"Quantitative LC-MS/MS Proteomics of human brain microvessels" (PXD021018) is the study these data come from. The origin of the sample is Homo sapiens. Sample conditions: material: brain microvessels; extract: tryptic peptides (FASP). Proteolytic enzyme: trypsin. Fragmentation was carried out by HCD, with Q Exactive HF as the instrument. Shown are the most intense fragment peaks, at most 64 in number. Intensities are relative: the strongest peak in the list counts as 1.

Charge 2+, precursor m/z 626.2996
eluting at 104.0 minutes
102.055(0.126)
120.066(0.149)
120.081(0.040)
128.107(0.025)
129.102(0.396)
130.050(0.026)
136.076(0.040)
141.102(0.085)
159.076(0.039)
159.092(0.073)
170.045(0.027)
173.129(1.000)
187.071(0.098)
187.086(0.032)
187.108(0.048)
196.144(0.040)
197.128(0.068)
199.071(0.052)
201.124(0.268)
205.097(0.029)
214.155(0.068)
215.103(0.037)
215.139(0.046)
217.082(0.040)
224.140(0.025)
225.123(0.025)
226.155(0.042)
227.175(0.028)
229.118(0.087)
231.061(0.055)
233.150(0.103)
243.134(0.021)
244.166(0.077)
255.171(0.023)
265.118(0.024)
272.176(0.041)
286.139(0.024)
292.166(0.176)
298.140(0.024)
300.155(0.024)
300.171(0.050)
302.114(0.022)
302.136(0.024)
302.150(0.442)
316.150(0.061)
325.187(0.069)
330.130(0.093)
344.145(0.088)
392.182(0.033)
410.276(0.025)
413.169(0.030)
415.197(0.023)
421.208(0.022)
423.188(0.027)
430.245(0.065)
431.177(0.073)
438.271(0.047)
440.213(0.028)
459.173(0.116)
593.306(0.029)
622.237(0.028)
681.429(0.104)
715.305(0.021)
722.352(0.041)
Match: SLDDVEYKPW
ID confidence: 99%
Also possible: none found
Modified residues: none
Molecular formula: C58H82N12O19
Calculated monoisotopic mass: 1250.5819 Da
Error: +2.2 ppm
Matched intensity: 60%
Cleavages seen: 8 of 9
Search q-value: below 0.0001
Observed mass: 1250.585 Da
Order not shown by the fragments: S1-L2
Fragment annotation:
102.055(0.126) imm E
120.066(0.149) ?
120.081(0.040) ?
128.107(0.025) ?
129.102(0.396) ?
130.050(0.026) ?
136.076(0.040) imm Y
141.102(0.085) ?
159.076(0.039) ?
159.092(0.073) imm W
170.045(0.027) ?
173.129(1.000) a2
187.071(0.098) ?
187.086(0.032) y1-H2O
187.108(0.048) int. DV-CO
196.144(0.040) ?
197.128(0.068) ?
199.071(0.052) ?
201.124(0.268) b2
205.097(0.029) y1
214.155(0.068) ?
215.103(0.037) int. DV
215.139(0.046) ?
217.082(0.040) ?
224.140(0.025) ?
225.123(0.025) ?
226.155(0.042) int. KP
227.175(0.028) ?
229.118(0.087) int. LD
231.061(0.055) int. DD
233.150(0.103) ?
243.134(0.021) ?
244.166(0.077) ?
255.171(0.023) ?
265.118(0.024) ?
272.176(0.041) ?
286.139(0.024) ?
292.166(0.176) int. YK
298.140(0.024) b3-H2O
300.155(0.024) ?
300.171(0.050) ?
302.114(0.022) ?
302.136(0.024) ?
302.150(0.442) y2
316.150(0.061) b3
325.187(0.069) ?
330.130(0.093) int. DDV
344.145(0.088) int. LDD
392.182(0.033) int. VEY
410.276(0.025) ?
413.169(0.030) b4-H2O
415.197(0.023) ?
421.208(0.022) int. EYK
423.188(0.027) ?
430.245(0.065) y3
431.177(0.073) b4
438.271(0.047) ?
440.213(0.028) ?
459.173(0.116) int. DDVE
593.306(0.029) y4
622.237(0.028) ?
681.429(0.104) ?
715.305(0.021) ?
722.352(0.041) y5